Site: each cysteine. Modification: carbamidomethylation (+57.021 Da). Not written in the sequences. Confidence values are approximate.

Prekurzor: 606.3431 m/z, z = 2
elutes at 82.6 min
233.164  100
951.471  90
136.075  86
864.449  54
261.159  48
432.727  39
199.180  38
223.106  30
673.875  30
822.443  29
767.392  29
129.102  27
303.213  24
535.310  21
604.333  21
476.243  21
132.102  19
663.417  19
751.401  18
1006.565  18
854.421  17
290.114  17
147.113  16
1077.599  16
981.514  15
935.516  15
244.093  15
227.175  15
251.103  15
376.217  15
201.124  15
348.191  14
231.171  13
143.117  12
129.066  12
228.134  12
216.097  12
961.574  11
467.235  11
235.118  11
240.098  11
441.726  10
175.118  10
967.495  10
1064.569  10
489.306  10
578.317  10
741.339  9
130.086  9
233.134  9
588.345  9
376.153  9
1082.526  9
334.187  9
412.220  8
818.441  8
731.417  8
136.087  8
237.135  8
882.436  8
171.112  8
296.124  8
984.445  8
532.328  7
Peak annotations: 132.102 is y1 +L | 231.171 is y2 +V | 663.417 is y6 | 961.574 is y9 +GLQ | 251.103 is b2 +YS | 882.436 is b8 | 441.726 is b8++ | 981.514 is b9 +V | 290.114 is b3-H2O | 432.727 is b8-H2O++ | 223.106 is a2 | 334.187 is internal PHV | 136.075 is Y immonium
Peptide call: YSGLQPHVVVL
Probability: 98%
Mods: none
Molecular formula: C57H90N14O15
Explained intensity: 23%
Backbone bonds with an ion: 5 of 10
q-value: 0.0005
Observed mass: 1210.672 Da
Cleavage: one end was not made by the enzyme
Order taken from the database: Y1-S2, G3-Q5, P6-V8

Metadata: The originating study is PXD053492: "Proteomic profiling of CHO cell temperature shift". Organism: Cricetulus griseus. Sample conditions: strain: CHO-K1 (monoclonal antibody producing); material: cells; medium: SFM-II; treatment: 37 °C (no shift). Digestion of the proteins employed trypsin. Acquisition details: instrument Orbitrap Eclipse, fragmentation HCD.